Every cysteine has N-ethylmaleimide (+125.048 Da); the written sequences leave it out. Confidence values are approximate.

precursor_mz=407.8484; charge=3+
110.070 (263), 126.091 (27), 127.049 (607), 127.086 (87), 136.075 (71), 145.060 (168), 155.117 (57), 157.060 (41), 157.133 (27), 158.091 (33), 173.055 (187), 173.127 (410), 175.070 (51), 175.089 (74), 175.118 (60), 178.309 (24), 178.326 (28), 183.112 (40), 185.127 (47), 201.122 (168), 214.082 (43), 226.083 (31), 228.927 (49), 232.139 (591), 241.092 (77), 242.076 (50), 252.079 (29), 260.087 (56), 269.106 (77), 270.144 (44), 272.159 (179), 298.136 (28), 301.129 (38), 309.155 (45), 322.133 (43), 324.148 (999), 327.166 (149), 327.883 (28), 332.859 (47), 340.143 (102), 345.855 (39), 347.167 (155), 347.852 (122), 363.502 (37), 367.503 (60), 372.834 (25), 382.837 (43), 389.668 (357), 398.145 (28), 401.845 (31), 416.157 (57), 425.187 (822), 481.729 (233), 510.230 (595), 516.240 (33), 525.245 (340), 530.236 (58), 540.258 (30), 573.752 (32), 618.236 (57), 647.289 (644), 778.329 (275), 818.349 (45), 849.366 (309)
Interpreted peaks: immonium H at 110.070 | immonium Y at 136.075 | a2 at 145.060 | int LA-CO at 157.133 | y1-NH3 at 158.091 | b2 at 173.055 | int SL-CO at 173.127 | y1 at 175.118 | int SL-H2O at 183.112 | int LA at 185.127 | int SL at 201.122 | y2 at 232.139 | b3-H2O at 242.076 | b3 at 260.087 | int MH at 269.106 | int SLA at 272.159 | int HY at 301.129 | y5++ at 324.148 | int AMH at 340.143 | y3 at 347.167 | y6++ at 389.668 | p-H2O+++ at 401.845 | int HYD at 416.157 | y7++ at 425.187 | y8++ at 481.729 | y4 at 510.230 | y9-H2O++ at 516.240 | y9++ at 525.245 | y10-H2O++ at 573.752 | y5 at 647.289 | y6 at 778.329 | y7 at 849.366
Proposed peptide: GDSLAMHYDGR
Estimated confidence: almost certain, 99%
Modified residues: none | Chemical formula: C50H76N16O18S | Mass error: -0.9 ppm | Cleavages seen: 9 of 10 | Neutral mass: 1220.523 Da | Order not fixed by the main ion series: G1-D2

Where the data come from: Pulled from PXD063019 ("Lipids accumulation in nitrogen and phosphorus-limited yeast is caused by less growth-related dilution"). Species listed for the study: Yarrowia lipolytica and Rhodotorula toruloides. The proteins underwent trypsin digestion. For these spectra the fragmentation method was HCD.